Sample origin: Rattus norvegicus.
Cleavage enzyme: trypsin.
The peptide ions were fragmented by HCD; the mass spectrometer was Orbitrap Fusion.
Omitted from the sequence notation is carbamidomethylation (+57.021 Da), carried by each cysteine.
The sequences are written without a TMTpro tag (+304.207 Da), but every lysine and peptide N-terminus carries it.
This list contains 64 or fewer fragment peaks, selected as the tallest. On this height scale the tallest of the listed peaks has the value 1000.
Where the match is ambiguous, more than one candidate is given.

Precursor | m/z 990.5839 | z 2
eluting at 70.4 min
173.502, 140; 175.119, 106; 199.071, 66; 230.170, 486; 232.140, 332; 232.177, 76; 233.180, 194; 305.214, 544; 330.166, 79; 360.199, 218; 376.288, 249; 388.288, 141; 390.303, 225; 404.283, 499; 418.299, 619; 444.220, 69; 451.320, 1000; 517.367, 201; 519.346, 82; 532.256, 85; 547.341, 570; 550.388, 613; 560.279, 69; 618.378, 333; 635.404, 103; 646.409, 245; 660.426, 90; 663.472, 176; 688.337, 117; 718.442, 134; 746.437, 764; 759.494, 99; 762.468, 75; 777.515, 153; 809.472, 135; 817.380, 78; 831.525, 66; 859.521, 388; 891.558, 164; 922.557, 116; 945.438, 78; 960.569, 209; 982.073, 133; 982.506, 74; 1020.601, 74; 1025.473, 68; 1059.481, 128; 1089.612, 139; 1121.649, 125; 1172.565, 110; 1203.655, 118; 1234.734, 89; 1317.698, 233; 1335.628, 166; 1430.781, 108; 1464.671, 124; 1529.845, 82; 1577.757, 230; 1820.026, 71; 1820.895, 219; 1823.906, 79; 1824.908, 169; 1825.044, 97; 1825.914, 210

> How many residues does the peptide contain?
Peptide length = 12 residues.

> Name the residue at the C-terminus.
K (lysine).

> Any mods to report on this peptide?
Modifications to report: none.

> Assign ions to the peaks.
451.320: y1 +K, 550.388: y2 +V, 663.472: y3 +I, 777.515: y4 +N, 891.558: y5 +N, 1020.601: y6 +E, 1121.649: y7 +T, 1234.734: y8 +L, 418.299: b1 +L, 547.341: b2 +E, 618.378: b3 +A, 746.437: b4 +Q, 859.521: b5 +L, 960.569: b6 +T, 1089.612: b7 +E, 1203.655: b8 +N, 1317.698: b9 +N, 1430.781: b10 +I, 1529.845: b11 +V, 390.303: a1, 519.346: a2, 718.442: a4, 831.525: a5, 982.073: precursor-NH3++, 305.214: tag ion

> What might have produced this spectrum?
LEAQLTENNIVK
Reliability: confident

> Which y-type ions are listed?
y1, y2, y3, y4, y5, y6, y7 and y8.

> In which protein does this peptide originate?
Prefoldin subunit 6 (Pfdn6, F7EQJ2), residues 33 to 44 (not unique: other genes encoding it, 1).

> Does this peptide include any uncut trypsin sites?
Zero missed sites.